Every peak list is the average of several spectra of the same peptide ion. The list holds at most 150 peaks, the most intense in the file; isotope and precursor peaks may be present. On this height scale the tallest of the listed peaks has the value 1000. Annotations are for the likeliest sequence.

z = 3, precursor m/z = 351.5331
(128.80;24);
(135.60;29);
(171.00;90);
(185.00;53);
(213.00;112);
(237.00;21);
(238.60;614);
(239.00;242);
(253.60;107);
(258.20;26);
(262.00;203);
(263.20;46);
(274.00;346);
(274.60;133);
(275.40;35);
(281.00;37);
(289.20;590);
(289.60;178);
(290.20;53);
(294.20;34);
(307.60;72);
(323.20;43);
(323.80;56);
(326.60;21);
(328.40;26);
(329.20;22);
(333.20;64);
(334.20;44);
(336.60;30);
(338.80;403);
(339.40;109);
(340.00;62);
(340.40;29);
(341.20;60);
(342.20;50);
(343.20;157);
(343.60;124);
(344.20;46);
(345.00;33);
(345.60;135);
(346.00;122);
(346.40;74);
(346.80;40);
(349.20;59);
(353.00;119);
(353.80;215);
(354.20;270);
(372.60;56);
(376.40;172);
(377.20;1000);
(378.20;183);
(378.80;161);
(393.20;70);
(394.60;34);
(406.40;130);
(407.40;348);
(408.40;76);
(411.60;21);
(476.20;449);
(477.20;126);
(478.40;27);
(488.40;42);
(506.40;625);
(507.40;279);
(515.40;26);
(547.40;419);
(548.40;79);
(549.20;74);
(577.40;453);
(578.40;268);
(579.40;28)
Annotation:
ion	m/z
y2 +SR	262.00
y3 +D	377.20
y4 +V	476.20
y5 +A	547.40
y5(2+)	274.00
b3 +HGV	294.20
b4 +I	407.40
b5 +V	506.40
b5(2+)	253.60
b6 +A	577.40
b6(2+)	289.20
b7(2+) +V	338.80
precursor-H2O(3+)	345.60
y3 iso1	378.20
b4 iso1	408.40
y4 iso1	477.20
b5 iso1	507.40
y5 iso1	548.40
Plausible peptides:
1) HGVIVAVDSR, 0.99
Modifications: none
Monoisotopic mass: 1051.5774 Da
Bonds covered: 6 of 9

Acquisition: Derived from Danio rerio. Spectra were acquired by CID fragmentation. The fragment scans are low resolution (about ±0.5 m/z).